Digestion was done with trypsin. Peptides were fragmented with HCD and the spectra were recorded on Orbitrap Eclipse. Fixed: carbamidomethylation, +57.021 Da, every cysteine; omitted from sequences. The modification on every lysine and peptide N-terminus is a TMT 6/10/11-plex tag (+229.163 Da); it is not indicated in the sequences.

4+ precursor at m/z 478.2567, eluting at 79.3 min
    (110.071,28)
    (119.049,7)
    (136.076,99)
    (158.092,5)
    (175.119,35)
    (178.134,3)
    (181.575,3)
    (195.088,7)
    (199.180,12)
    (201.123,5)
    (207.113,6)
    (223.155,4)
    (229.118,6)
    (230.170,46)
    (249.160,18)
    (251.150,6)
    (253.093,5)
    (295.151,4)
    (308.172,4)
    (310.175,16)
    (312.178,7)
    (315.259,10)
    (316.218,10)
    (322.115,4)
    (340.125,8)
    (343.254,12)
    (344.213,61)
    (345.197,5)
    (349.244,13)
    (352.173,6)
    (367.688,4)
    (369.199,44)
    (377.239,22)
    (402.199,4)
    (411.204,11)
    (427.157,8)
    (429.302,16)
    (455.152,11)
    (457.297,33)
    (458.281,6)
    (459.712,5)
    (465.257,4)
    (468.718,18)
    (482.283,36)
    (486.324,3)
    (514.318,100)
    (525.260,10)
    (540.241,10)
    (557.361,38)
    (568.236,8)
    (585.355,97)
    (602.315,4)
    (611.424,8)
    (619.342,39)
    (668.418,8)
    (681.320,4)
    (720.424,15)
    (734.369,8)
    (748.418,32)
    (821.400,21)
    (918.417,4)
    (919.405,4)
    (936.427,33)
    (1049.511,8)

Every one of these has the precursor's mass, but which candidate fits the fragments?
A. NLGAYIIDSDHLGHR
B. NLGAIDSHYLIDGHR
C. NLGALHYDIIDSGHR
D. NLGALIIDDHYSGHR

Pick A, NLGAYIIDSDHLGHR.

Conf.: very high, 99%
Peak annotations: 175.119 [y1], 312.178 [y2], 369.199 [y3], 482.283 [y4], 619.342 [y5], 310.175 [y5^2], 734.369 [y6], 367.688 [y6^2], 821.400 [y7], 411.204 [y7^2], 936.427 [y8], 468.718 [y8^2], 1049.511 [y9], 525.260 [y9^2], 344.213 [b1], 457.297 [b2], 514.318 [b3], 585.355 [b4], 748.418 [b5], 158.092 [y1-NH3], 295.151 [y2-NH3], 352.173 [y3-NH3], 465.257 [y4-NH3], 602.315 [y5-NH3], 402.199 [y7-H2O^2], 918.417 [y8-H2O], 919.405 [y8-NH3], 459.712 [y8-H2O^2], 316.218 [a1], 429.302 [a2], 486.324 [a3], 557.361 [a4], 720.424 [a5], 195.088 [GH internal], 201.123 [ID-CO internal], 223.155 [HL-CO internal], 229.118 [ID internal], 251.150 [HL internal], 253.093 [DH internal], 308.172 [HLG internal], 322.115 [SDH-H2O internal], 340.125 [SDH internal], 455.152 [DSDH internal], 110.071 [immonium H], 136.076 [immonium Y], 230.170 [tag ion]